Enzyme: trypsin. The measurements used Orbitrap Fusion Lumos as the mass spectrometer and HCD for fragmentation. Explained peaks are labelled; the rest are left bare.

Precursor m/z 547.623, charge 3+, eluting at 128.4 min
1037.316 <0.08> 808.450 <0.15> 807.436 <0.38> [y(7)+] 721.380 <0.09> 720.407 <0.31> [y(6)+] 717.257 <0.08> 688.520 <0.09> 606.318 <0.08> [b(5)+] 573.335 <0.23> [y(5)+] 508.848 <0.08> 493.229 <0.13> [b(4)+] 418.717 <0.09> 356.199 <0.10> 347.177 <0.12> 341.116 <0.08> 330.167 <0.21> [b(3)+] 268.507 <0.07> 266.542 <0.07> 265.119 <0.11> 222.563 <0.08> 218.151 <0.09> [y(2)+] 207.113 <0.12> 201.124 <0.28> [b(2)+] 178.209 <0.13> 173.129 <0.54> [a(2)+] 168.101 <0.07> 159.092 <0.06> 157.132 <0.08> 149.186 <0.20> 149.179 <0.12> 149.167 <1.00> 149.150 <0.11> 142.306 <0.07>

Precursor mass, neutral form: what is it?
The expression (m/z − 1.00728) × 3 evaluates to 1639.847 Da.

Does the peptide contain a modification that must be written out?
No reportable modification.

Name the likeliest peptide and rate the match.
SLEYLDLSFNQIAK
Probability correct: 99%

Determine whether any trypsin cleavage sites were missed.
Zero.